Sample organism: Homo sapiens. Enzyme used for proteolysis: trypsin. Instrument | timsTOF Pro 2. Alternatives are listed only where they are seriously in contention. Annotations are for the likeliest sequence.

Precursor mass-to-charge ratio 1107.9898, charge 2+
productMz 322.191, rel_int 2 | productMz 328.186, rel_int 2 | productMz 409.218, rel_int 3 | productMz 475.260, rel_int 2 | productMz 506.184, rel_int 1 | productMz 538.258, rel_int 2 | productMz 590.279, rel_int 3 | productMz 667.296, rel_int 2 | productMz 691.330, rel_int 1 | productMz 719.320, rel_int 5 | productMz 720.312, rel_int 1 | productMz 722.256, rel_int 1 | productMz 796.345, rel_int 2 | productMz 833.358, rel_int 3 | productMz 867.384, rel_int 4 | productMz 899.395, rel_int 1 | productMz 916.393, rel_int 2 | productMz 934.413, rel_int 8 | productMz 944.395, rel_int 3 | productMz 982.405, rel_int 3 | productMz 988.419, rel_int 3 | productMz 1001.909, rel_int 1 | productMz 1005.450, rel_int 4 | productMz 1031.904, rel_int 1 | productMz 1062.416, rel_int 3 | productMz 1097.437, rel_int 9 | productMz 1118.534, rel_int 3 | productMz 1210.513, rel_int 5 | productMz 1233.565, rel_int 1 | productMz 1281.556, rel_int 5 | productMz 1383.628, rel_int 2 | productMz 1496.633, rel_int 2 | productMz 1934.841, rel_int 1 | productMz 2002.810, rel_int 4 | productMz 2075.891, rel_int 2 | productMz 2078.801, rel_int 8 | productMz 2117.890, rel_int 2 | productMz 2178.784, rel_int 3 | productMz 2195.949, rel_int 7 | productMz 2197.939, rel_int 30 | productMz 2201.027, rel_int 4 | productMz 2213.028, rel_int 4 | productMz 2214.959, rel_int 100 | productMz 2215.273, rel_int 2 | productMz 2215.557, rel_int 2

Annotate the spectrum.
{"precursor": 2214.959, "y9": 1097.437, "b8": 934.413, "y11": 1281.556, "y10": 1210.513, "b6": 719.320, "b9": 1005.450, "y7": 867.384, "y17": 2002.810, "y3": 409.218, "b5": 590.279, "b10": 1118.534, "b9-NH3": 988.419, "y8": 982.405, "y16 2+": 944.395, "b7": 833.358, "y6": 796.345, "y4": 538.258, "y5": 667.296, "y13": 1496.633, "b8-H2O": 916.393, "b4": 475.260, "b3": 328.186, "y2": 322.191, "b11": 1233.565, "a6": 691.330, "y17 2+": 1001.909, "FDEN internal": 506.184}

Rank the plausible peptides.
VIDFDENTALDDAEEESFR, probability 99%

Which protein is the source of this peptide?
Reticulocalbin-2 (RCN2, Q14257), residues 130 to 148.